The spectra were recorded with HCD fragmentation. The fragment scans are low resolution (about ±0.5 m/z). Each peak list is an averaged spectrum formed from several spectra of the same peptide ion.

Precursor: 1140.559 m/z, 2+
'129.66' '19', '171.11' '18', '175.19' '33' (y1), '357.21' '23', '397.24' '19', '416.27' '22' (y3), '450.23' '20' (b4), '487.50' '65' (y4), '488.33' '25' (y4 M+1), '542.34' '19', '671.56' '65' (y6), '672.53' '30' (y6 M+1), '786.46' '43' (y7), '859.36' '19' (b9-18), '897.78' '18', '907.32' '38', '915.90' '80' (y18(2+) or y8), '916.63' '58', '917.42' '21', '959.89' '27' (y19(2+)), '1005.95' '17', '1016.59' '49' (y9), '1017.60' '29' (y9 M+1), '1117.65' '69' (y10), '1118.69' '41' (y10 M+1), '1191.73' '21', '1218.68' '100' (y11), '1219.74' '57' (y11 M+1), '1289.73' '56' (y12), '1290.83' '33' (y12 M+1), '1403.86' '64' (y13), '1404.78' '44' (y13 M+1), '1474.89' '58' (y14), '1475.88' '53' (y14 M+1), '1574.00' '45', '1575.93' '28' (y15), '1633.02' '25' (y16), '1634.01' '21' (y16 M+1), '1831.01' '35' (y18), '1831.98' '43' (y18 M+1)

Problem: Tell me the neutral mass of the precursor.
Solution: 2279.103 Da, which is the difference m/z − 1.00728 multiplied by 2.

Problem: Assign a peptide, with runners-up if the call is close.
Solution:
1) FSQSPTGTANATTTEDAIAQLR - 99%

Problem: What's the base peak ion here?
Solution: At m/z 1218.68: y11, corresponding to the last 11 residues (TTTEDAIAQLR), charge 1+.

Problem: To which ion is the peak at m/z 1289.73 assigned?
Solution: The ion y12 gives the peak at m/z 1289.73; it corresponds to the last 12 residues (ATTTEDAIAQLR), charge 1+.

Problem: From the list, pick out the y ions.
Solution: y1, y3, y4, y6, y7, y9, y10, y11, y12, y13, y14, y15, y16, y18 and y19.